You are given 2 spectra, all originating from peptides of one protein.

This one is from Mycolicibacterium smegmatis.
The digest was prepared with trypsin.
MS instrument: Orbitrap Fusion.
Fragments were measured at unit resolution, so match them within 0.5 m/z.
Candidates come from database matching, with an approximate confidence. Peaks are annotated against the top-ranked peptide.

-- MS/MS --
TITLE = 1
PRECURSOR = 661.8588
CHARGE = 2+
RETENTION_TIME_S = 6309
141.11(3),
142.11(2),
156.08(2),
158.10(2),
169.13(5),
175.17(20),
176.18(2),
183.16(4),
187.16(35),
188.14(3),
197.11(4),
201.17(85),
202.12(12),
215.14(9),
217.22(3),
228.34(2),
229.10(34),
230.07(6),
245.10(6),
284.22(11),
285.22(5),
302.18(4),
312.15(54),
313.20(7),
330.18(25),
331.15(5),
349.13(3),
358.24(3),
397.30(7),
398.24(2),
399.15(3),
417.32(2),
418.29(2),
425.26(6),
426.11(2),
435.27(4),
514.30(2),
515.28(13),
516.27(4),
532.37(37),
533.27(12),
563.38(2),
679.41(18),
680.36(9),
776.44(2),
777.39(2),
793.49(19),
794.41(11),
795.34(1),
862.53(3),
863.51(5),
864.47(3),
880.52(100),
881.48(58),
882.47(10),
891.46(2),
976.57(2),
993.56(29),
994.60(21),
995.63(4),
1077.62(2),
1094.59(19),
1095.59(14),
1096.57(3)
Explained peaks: y1 at 175.17 | y3 at 435.27 | y4 at 532.37 | y5 at 679.41 | y6 at 793.49 | y6(2+) at 397.30 | y7 at 880.52 | y8 at 993.56 | y9 at 1094.59 | b2 at 229.10 | b3 at 330.18 | y1-NH3 at 158.10 | y3-H2O at 417.32 | y3-NH3 at 418.29 | y4-H2O at 514.30 | y4-NH3 at 515.28 | y6-NH3 at 776.44 | y7-H2O at 862.53 | y7-NH3 at 863.51 | y8-NH3 at 976.57 | y9-NH3 at 1077.62 | b3-H2O at 312.15 | b4-H2O at 425.26 | a2 at 201.17 | a3 at 302.18 | b4-H2O 13C at 426.11 | y4-NH3 13C at 516.27 | y4 13C at 533.27 | y5 13C at 680.36 | y6 13C at 794.41 | y7-NH3 13C at 864.47 | y7 13C at 881.48 | y8 13C at 994.60 | y9 13C at 1095.59
Match: DLTISNFPFLR
Probability correct: 99%
Alternative assignments: none

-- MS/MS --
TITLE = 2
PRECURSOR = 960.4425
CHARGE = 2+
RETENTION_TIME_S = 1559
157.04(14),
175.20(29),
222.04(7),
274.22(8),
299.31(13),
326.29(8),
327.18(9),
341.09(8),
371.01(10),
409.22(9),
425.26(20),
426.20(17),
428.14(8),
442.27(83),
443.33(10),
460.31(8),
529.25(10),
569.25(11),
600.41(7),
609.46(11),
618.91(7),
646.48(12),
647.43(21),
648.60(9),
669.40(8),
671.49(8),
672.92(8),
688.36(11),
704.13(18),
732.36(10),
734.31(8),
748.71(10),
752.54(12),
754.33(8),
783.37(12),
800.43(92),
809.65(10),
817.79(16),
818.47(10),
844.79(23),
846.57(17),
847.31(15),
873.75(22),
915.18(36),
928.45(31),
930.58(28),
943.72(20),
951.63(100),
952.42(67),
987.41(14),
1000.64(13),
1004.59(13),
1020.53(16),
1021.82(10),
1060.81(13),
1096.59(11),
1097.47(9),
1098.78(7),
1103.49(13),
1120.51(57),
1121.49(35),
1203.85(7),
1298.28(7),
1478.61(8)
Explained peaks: y1 at 175.20 | y4 at 426.20 | y10 at 1120.51 | y14 at 1478.61 | b3 at 327.18 | b4 at 442.27 | b5 at 529.25 | b8 at 800.43 | b12(2+) at 647.43 | y1-H2O at 157.04 | y4-NH3 at 409.22 | y10-NH3 at 1103.49 | b4-NH3 at 425.26 | b6-NH3 at 569.25 | b8-NH3 at 783.37 | a3 at 299.31 | y11-H2O(2+) or y6-H2O at 609.46 | prec-H2O(2+) at 951.63 | b4 13C at 443.33 | y10 13C at 1121.49
Match: RAVDSGVDGIYC[Carbamidomethyl]SNHGGR
Probability correct: 99%
Alternative assignments: none

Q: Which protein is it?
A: L-lactate 2-monooxygenase (MSMEI_3870, I7FNP4).

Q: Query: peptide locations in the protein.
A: DLTISNFPFLR (191-201), RAVDSGVDGIYCSNHGGR (277-294).

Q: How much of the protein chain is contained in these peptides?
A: That is 29 of 394 residues, so 7%.